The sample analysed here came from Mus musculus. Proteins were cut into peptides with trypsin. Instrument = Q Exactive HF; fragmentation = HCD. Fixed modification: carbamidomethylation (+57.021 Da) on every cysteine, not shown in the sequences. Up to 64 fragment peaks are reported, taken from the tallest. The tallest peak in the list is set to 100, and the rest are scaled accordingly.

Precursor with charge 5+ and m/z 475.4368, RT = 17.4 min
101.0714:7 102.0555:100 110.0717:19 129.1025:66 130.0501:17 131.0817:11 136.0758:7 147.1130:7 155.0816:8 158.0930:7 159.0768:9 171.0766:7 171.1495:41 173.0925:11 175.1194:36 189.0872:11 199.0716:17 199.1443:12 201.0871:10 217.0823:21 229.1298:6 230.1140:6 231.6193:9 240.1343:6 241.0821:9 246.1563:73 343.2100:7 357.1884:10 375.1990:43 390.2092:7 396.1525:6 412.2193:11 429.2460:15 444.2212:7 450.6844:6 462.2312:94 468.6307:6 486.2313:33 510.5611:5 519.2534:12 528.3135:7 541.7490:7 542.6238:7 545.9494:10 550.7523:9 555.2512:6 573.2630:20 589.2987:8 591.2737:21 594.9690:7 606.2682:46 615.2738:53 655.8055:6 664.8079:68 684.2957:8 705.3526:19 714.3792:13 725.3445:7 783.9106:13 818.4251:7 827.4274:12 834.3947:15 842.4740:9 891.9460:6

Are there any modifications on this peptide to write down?
No, none to report.

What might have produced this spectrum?
KATQVGEKPPKDESASEESEAR
Assignment confidence: 99%

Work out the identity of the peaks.
101.0714	imm(Q)
102.0555	imm(E)
158.0930	y1-NH3
175.1194	y1
229.1298	y2-NH3
231.6193	y4²⁺
246.1563	y2
357.1884	y3-H2O
375.1990	y3
412.2193	b4-NH3
429.2460	b4
444.2212	y4-H2O
462.2312	y4
528.3135	b5
573.2630	y5-H2O
591.2737	y5
594.9690	b17³⁺
714.3792	b7
725.3445	y20³⁺
783.9106	b15²⁺
818.4251	b16-H2O²⁺
827.4274	b16²⁺
842.4740	b8
891.9460	b17²⁺

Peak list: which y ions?
y1, y2, y3, y4, y5 and y20.

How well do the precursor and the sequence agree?
With a calculated m/z of 475.4364, the error comes to +0.9 ppm.